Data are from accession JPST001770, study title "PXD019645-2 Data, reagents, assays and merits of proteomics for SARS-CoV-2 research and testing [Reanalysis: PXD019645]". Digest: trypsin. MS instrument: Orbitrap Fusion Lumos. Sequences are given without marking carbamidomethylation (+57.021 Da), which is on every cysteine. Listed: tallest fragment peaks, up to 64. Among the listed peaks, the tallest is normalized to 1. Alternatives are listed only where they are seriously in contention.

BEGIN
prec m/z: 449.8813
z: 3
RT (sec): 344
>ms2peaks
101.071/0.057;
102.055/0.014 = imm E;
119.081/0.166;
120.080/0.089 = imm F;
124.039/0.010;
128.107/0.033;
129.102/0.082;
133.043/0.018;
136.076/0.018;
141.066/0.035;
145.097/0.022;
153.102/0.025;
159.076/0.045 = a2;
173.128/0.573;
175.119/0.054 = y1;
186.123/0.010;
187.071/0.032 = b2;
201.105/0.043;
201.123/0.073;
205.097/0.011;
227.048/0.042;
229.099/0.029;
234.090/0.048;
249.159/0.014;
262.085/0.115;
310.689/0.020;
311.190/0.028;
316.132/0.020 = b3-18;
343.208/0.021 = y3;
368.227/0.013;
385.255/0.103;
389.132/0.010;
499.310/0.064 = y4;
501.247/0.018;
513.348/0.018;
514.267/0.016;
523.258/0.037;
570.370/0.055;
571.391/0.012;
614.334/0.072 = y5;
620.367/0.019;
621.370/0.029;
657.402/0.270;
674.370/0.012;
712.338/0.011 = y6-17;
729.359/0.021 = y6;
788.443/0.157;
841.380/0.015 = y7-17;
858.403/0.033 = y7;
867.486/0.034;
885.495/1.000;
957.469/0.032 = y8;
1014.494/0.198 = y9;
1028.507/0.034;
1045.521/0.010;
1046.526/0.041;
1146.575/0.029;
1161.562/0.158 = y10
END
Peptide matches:
1. GEFGVEDDRPAR (0.99)
Mods: none | Chemical formula: C56H86N18O21 | Theoretical neutral mass: 1346.6215 Da | Backbone bonds with an ion: 9 of 11 | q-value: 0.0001 | Order not shown by the fragments: G1-E2, P10-A11